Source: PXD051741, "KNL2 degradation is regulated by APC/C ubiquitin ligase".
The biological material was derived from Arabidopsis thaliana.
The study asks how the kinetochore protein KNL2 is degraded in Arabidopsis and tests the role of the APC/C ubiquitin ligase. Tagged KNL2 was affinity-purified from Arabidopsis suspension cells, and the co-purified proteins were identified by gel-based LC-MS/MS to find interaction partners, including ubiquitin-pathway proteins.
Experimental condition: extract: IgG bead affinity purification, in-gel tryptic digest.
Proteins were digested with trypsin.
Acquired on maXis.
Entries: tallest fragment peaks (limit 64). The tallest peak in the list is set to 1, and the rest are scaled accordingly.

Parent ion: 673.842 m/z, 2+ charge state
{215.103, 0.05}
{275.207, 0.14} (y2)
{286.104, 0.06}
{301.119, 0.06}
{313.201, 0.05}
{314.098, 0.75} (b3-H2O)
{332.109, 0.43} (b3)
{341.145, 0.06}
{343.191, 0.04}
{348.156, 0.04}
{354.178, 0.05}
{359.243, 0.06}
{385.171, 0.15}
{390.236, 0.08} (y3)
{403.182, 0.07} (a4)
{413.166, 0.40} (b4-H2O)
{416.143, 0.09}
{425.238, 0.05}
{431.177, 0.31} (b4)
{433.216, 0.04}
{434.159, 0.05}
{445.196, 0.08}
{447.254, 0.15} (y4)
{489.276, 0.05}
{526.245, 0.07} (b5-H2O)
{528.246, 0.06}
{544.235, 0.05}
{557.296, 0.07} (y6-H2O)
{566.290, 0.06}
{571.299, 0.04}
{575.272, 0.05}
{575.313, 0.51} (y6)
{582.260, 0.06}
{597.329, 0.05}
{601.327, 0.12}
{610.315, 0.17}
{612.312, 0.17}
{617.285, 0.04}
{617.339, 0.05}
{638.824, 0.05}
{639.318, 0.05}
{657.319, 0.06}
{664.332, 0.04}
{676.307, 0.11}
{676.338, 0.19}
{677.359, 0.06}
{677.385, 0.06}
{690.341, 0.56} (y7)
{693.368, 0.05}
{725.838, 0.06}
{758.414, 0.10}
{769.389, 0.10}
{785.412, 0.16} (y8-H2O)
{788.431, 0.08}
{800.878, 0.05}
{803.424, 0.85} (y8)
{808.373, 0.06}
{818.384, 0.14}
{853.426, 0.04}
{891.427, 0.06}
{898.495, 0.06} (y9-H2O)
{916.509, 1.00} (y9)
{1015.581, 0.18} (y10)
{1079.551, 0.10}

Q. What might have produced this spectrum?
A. DDTVILDGAGDKK - confident, 99%

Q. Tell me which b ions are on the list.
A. b3 and b4.

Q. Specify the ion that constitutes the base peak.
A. m/z 916.509 represents y9, namely the last 9 residues (ILDGAGDKK), charge 1+.